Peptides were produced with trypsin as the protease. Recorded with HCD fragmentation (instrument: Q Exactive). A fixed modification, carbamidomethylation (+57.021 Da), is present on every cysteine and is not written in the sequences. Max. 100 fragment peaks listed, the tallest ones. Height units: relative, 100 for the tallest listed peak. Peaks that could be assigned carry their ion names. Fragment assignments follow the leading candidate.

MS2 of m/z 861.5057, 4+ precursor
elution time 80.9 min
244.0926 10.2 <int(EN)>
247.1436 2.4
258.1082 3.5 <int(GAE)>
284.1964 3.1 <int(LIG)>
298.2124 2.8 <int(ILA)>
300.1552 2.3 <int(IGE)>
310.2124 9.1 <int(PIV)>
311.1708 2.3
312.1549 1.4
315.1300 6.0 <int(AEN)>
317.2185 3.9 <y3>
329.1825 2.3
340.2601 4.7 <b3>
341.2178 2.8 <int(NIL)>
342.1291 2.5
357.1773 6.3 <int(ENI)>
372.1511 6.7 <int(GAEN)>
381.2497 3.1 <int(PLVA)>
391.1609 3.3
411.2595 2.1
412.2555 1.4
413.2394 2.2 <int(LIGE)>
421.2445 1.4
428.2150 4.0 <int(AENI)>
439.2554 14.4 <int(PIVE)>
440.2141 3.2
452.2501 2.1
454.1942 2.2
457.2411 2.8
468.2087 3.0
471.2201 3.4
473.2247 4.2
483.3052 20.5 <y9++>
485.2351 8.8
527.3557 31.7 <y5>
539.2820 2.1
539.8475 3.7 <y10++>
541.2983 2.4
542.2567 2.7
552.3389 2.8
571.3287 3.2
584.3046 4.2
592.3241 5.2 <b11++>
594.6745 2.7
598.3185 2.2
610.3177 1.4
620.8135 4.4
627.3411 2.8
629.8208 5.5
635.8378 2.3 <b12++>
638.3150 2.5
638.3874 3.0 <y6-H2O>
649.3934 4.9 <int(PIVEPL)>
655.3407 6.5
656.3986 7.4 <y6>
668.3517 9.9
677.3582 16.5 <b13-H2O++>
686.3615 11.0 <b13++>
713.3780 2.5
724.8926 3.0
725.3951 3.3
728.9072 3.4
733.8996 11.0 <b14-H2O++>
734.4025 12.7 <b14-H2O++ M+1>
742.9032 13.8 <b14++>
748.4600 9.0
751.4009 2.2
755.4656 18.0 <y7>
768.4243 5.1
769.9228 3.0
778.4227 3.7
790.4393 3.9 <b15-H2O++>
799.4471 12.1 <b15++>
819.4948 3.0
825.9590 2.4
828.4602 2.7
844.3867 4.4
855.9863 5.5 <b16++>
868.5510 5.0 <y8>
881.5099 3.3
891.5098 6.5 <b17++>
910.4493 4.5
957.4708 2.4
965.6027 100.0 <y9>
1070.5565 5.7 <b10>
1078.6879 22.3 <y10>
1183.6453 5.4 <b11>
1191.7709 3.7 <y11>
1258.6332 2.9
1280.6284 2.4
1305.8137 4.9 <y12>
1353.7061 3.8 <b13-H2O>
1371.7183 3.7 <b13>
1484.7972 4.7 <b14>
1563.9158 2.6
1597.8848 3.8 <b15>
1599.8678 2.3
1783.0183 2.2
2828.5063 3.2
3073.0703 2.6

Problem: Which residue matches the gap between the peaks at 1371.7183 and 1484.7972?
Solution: The peaks are 113.0789 apart, matching leucine or isoleucine (L/I) with residue mass 113.0841.

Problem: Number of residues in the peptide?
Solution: The peptide has 33 residues.

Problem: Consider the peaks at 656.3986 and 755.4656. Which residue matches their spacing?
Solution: Gap of 99.0670 observed, consistent with residue mass 99.0684 for valine (V).

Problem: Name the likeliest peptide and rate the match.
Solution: LLIGEDKGPM[Oxidation]LSTLILAVGAENILPIVEPLVAK - 99%